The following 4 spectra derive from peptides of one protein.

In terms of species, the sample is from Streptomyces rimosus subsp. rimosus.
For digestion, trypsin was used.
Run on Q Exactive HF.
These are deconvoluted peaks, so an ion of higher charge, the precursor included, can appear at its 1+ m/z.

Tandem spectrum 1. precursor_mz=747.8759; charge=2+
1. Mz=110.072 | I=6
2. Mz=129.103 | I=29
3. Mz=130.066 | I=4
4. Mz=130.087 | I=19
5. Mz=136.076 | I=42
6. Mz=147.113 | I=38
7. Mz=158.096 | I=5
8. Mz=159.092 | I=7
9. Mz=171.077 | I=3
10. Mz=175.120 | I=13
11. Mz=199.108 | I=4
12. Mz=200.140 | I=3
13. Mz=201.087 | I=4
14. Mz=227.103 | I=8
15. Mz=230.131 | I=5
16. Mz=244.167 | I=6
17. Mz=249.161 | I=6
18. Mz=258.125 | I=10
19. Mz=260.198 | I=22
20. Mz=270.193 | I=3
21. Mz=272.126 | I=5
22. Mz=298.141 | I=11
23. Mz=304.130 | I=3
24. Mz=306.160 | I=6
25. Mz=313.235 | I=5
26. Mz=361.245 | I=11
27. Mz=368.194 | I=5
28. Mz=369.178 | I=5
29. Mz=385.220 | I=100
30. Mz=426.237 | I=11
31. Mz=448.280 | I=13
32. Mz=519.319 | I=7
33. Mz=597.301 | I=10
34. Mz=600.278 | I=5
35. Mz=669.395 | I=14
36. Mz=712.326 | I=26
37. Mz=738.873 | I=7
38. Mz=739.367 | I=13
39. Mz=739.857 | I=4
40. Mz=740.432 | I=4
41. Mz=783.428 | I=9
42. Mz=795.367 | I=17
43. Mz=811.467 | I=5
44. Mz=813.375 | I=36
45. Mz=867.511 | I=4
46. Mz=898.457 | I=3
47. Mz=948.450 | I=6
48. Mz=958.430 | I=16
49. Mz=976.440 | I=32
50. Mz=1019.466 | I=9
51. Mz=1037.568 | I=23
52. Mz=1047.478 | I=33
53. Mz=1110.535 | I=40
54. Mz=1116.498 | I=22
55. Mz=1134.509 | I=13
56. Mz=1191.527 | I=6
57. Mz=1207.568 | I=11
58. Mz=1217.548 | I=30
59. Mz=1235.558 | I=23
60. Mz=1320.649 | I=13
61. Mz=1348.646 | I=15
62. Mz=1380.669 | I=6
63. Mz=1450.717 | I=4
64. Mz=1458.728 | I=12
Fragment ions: 147.113 [y1] | 260.198 [y2] | 361.245 [y3] | 448.280 [y4] | 519.319 [y5] | 783.428 [y7] | 898.457 [y8] | 1110.535 [y10] | 270.193 [b2] | 385.220 [b3] | 597.301 [b5] | 712.326 [b6] | 813.375 [b7] | 976.440 [b8] | 1047.478 [b9] | 1134.509 [b10] | 1235.558 [b11] | 1348.646 [b12] | 129.103 [y1-18] | 130.087 [y1-17] | 368.194 [b3-17] | 795.367 [b7-18] | 958.430 [b8-18] | 1116.498 [b10-18] | 1217.548 [b11-18] | 948.450 [a8] | 1207.568 [a11] | 1320.649 [a12] | 738.873 [precursor-18^2] | 739.367 [precursor-17^2] | 136.076 [immonium Y]
Match: RLDPDDTYASTLK
ID confidence: 0.99

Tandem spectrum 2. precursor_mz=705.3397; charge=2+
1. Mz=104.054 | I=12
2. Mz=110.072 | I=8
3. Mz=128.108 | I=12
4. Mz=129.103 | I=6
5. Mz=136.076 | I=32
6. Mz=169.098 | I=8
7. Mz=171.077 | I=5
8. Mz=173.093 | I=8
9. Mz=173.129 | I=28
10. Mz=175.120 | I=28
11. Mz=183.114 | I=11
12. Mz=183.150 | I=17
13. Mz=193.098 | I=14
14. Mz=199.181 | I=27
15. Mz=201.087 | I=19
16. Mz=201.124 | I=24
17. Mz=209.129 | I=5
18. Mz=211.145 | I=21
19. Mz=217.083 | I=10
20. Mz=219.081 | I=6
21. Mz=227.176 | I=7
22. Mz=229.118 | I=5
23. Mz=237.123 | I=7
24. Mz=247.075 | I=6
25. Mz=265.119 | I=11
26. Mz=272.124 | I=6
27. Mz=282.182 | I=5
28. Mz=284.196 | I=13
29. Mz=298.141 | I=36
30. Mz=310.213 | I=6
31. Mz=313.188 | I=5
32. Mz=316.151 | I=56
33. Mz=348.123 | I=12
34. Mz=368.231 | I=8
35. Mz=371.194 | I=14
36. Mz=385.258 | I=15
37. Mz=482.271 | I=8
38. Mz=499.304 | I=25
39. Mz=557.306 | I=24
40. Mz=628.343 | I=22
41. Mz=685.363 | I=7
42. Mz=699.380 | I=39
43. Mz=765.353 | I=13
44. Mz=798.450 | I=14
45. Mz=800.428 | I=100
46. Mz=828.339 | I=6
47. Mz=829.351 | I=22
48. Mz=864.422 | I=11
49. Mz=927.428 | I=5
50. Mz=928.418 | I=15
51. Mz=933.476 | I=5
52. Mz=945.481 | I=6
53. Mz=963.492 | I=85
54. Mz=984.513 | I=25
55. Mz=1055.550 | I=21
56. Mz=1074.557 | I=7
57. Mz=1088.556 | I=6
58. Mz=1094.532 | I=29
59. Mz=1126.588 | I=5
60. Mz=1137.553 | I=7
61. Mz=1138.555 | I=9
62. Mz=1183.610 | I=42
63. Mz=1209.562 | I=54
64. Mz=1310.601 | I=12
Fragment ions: 175.120 [y1] | 385.258 [y3] | 499.304 [y4] | 628.343 [y5] | 699.380 [y6] | 800.428 [y7] | 963.492 [y8] | 1094.532 [y9] | 1209.562 [y10] | 1310.601 [y11] | 201.124 [b2] | 316.151 [b3] | 368.231 [y3-17] | 482.271 [y4-17] | 945.481 [y8-18] | 183.114 [b2-18] | 298.141 [b3-18] | 173.129 [a2] | 173.093 [int TA] | 183.150 [int PL-28] | 201.087 [int AE] | 211.145 [int PL] | 217.083 [int TD] | 219.081 [int DM-28] | 237.123 [int YT-28] | 247.075 [int DM] | 265.119 [int YT] | 348.123 [int TDM] | 104.054 [immonium M] | 136.076 [immonium Y]
Match: VTDMYTAENPLR
ID confidence: 0.99

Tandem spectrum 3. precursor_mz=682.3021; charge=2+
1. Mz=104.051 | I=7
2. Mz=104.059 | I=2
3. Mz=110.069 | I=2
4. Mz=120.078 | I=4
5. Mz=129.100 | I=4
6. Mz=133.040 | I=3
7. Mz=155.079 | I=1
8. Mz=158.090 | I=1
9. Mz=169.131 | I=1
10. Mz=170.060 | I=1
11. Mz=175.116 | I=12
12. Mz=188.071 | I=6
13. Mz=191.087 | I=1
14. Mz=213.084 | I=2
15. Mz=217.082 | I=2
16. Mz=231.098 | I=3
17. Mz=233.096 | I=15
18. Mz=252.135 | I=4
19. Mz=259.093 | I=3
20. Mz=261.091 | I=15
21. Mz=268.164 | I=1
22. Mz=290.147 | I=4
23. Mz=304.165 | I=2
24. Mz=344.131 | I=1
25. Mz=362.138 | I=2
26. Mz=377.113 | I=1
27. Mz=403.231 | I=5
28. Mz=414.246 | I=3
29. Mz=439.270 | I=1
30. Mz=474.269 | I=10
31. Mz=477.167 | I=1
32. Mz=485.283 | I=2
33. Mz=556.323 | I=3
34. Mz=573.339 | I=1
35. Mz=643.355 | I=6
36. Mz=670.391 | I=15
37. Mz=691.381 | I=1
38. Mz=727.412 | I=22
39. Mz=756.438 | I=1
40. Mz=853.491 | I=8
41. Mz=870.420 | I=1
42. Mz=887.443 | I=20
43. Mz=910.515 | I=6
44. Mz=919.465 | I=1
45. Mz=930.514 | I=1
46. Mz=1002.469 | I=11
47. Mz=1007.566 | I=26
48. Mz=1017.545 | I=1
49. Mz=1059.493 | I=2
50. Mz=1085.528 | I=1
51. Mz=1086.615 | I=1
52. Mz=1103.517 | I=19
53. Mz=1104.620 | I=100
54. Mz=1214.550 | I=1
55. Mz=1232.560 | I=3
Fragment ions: 290.147 [y2] | 403.231 [y3] | 474.269 [y4] | 573.339 [y5] | 670.391 [y6] | 727.412 [y7] | 887.443 [y8] | 1002.469 [y9] | 1103.517 [y10] | 1232.560 [y11] | 261.091 [b2] | 362.138 [b3] | 477.167 [b4] | 870.420 [y8-17] | 1214.550 [y11-18] | 344.131 [b3-18] | 233.096 [a2] | 217.082 [int TD] | 231.098 [int ET] | 268.164 [int PVA] | 377.113 [int TDC[+57.0215]]
Match: METDC[+57.0215]GPVALDR
ID confidence: 0.99

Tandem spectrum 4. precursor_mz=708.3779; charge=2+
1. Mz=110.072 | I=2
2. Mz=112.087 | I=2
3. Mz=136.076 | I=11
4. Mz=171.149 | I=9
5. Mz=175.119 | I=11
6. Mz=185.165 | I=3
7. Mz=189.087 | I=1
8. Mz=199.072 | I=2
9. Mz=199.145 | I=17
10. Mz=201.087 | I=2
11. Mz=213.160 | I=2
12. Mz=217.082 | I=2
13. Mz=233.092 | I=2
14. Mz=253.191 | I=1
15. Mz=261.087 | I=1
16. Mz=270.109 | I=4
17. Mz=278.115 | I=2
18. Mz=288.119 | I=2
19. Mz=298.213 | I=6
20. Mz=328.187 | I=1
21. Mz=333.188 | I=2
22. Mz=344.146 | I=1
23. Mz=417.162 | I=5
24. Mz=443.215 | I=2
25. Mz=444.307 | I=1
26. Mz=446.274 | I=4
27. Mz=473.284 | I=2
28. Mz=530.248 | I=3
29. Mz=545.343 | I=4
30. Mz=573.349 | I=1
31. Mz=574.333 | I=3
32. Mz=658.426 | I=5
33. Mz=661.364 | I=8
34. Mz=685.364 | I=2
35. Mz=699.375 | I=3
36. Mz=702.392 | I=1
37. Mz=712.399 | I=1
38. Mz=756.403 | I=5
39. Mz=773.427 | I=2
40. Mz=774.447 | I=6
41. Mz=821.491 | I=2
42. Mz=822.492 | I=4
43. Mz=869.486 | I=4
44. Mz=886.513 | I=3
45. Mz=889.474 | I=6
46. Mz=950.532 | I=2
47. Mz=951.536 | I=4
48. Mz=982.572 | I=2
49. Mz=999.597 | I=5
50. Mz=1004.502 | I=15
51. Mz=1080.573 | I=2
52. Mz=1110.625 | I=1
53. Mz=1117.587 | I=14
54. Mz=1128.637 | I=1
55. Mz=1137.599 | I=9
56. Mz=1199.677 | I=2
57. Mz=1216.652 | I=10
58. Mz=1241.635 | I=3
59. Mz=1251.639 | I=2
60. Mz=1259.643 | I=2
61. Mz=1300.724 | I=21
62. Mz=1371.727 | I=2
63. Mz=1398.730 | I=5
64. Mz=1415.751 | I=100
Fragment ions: 175.119 [y1] | 444.307 [y3] | 573.349 [y4] | 702.392 [y5] | 773.427 [y6] | 886.513 [y7] | 999.597 [y8] | 1128.637 [y9] | 1199.677 [y10] | 1300.724 [y11] | 217.082 [b2] | 288.119 [b3] | 417.162 [b4] | 530.248 [b5] | 1241.635 [b11] | 685.364 [y5-17] | 756.403 [y6-17] | 869.486 [y7-17] | 982.572 [y8-17] | 1110.625 [y9-18] | 199.072 [b2-18] | 270.109 [b3-18] | 189.087 [a2] | 699.375 [precursor-18^2] | 1415.751 [precursor] | 298.213 [int LLA] | 443.215 [int LAEE] | 112.087 [immonium R-17]
Match: DTAELLAEELRR
ID confidence: 0.99

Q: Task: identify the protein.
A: Glucose-6-phosphate dehydrogenase subunit (SRIMR7_31465, A0ABY3Z8Q1).

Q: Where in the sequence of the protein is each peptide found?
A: VTDMYTAENPLR (148-159), METDCGPVALDR (242-253), DTAELLAEELRR (277-288), RLDPDDTYASTLK (288-300).

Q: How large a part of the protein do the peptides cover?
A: 13% (48 of 372 residues).